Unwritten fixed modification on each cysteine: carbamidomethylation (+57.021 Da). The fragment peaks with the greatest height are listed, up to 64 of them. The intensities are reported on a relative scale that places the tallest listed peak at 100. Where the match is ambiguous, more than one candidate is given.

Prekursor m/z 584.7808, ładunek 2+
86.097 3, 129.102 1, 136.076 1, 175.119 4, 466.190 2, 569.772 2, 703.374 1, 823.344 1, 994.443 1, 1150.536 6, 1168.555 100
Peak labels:
86.097  imm(L/I)
175.119  y1
466.190  b5
703.374  y7
823.344  y8-NH3
994.443  b11
1168.555  prec
Best candidate: SGLADAEASVAR plus a sodium ion in place of a proton (+21.982 Da), site not determined
Confidence: 40%
Measured neutral mass: 1167.547 Da

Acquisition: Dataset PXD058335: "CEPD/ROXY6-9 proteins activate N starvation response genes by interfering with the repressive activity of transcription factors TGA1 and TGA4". The sample originates from Arabidopsis thaliana. Sample conditions: strain: Col-0; material: root; treatment: biotin 150 µM, 1 h; extract: streptavidin pull-down of biotinylated proteins. Protease used: trypsin. Source instrument: Q Exactive HF. Processing: isotope clusters collapsed and converted to charge 1; other peaks left as measured.